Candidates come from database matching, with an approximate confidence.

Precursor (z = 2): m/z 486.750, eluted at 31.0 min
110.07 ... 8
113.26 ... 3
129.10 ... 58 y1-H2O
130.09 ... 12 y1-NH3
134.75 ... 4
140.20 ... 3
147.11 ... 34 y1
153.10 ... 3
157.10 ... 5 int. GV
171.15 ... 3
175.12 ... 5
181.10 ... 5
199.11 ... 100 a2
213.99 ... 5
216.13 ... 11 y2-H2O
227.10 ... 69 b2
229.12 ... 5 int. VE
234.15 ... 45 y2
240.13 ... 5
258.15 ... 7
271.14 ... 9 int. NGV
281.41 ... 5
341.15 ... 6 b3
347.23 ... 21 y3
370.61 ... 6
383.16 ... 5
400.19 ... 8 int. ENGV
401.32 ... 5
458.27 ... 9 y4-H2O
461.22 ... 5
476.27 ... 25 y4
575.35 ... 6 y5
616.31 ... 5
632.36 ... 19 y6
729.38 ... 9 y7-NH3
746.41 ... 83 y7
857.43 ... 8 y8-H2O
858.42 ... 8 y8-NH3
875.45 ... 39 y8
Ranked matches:
- PENGVELSK: 90%
PTMs: none
Calculated monoisotopic mass: 971.4924 Da
Matched intensity: 88%
Bond coverage: 8 of 8
Neutral mass: 971.485 Da
Order not fixed by the main ion series: none

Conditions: Organism(s): Homo sapiens. Which fragmentation method? HCD.